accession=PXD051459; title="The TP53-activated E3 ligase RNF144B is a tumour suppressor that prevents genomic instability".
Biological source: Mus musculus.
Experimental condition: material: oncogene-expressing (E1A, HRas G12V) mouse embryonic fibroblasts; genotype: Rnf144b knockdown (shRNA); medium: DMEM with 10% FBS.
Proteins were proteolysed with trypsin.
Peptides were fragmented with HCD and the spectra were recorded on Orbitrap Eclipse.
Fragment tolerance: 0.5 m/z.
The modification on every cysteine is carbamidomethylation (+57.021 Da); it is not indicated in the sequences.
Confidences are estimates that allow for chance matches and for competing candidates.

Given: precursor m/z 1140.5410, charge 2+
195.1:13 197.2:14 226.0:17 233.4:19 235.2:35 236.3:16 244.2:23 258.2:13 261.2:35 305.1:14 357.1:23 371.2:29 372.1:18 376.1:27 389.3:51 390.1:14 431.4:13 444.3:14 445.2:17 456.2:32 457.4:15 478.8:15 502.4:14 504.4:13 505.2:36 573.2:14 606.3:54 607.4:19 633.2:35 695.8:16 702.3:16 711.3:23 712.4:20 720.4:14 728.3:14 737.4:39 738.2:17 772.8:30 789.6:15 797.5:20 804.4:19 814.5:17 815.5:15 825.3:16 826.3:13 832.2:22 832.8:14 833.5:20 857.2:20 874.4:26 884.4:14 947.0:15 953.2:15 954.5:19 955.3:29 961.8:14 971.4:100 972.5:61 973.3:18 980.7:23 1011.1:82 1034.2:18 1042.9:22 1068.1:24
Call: KFIQDSIFGLCPHMTEDNK, 99%
Modifications: only the fixed ones; Molecular formula: C100H154N26O31S2; Calculated monoisotopic mass: 2279.0715 Da; Precursor mass error: -1.8 ppm; Explained intensity: 39%; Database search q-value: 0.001; From protein: Protein disulfide-isomerase A3 (Pdia3, P27773); Order not fixed by the main ion series: K1-I3, Q4-C11, N18-K19
Marked peaks: 258.2 b2-18, 261.2 y2, 371.2 b3-18, 376.1 y3, 389.3 b3, 390.1 b3 13C, 505.2 y4, 606.3 y5, 607.4 y5 13C, 702.3 b6-17, 720.4 y6-17, 737.4 y6, 738.2 y6 13C, 804.4 a7, 814.5 b7-18, 874.4 y7, 971.4 y8, 972.5 y8 13C